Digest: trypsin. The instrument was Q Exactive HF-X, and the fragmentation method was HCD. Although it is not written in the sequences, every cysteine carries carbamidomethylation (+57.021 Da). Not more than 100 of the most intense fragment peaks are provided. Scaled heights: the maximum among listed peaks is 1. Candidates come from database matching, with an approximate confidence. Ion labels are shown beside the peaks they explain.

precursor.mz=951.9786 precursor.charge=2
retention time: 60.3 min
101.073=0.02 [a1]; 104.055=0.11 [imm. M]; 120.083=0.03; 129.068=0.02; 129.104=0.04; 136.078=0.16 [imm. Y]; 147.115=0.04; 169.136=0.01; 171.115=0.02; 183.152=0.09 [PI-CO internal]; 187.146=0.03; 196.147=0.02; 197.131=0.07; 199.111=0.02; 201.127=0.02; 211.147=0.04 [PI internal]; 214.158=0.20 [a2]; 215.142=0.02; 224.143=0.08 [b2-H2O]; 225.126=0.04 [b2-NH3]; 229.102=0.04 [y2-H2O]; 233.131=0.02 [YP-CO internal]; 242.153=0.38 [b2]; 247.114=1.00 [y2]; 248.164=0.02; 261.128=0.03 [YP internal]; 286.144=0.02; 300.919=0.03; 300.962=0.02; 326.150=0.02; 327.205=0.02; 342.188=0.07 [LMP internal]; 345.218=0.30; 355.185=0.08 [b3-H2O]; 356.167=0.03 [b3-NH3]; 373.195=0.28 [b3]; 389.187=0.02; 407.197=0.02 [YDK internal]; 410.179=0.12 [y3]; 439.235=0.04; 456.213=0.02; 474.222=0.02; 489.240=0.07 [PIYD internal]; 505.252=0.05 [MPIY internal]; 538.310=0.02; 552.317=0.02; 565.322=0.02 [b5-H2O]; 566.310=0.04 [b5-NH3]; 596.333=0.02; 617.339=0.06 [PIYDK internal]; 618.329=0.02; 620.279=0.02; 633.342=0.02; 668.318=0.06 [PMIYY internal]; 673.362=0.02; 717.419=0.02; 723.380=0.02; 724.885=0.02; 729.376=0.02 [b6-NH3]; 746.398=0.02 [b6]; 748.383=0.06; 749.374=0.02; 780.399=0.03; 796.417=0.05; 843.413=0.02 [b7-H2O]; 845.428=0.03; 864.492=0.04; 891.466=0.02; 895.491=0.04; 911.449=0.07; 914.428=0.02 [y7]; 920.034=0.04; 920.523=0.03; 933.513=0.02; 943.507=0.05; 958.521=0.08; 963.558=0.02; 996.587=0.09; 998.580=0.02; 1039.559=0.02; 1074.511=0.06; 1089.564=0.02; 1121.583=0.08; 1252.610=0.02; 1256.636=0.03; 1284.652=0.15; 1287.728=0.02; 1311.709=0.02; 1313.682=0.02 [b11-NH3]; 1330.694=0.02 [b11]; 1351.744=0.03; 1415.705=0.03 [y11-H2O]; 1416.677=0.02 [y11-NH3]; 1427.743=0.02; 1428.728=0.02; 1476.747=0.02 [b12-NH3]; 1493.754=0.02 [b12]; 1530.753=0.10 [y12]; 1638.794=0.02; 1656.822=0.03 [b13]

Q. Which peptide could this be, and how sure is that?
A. {"QLMPIYDKPMIYYPM": 0.99}

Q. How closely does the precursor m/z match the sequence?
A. Calc. m/z 951.9638, error +15.6 ppm.

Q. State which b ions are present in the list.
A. b2, b3, b6, b11, b12 and b13.

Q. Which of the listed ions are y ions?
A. y2, y3, y7 and y12.